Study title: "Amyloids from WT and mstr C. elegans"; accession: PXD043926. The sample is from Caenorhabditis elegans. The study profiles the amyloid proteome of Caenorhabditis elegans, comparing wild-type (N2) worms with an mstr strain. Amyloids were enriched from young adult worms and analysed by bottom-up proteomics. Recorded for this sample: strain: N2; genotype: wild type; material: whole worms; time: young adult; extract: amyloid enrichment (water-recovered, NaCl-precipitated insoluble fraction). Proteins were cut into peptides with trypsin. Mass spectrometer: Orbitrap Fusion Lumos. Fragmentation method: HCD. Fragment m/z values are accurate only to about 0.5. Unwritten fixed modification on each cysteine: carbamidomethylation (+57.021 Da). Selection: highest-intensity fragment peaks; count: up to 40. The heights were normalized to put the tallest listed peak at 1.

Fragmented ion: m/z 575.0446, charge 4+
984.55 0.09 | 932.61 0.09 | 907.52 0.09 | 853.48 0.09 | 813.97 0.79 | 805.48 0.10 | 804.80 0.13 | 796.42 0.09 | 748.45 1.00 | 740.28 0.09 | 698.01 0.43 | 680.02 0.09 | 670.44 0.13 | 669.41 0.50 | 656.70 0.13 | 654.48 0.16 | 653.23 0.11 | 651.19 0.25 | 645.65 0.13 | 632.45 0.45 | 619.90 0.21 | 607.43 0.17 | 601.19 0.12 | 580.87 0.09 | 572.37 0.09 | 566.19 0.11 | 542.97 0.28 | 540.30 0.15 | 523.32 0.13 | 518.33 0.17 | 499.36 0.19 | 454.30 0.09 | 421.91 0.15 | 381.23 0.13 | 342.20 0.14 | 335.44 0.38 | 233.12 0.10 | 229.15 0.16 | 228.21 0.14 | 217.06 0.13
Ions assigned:
m/z 572.37: y4
m/z 669.41: y5 +P
m/z 335.44: y5^2
m/z 907.52: y7 +TH
m/z 454.30: y7^2
m/z 632.45: y10^2 +LN(+0.98)K
m/z 698.01: y11^2 +M
m/z 748.45: y12^2 +T
m/z 813.97: y13^2 +M
m/z 580.87: y14^3 +L
m/z 984.55: y16^2 +NN
m/z 217.06: b2 +ES
m/z 540.30: b5-18
m/z 653.23: b6-18
m/z 670.44: y5 isotope
Proposed peptides:
#1 ESLNNLMTMLN(+0.98)KTHPHFIR | fairly high, 95%
Formula: C100H161N29O29S2
Mass error: +1.6 ppm
Share of listed intensity explained: 56%
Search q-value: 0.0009
Stretches of unproven order: E1-S2, L10-K12, T13-H14, H16-R19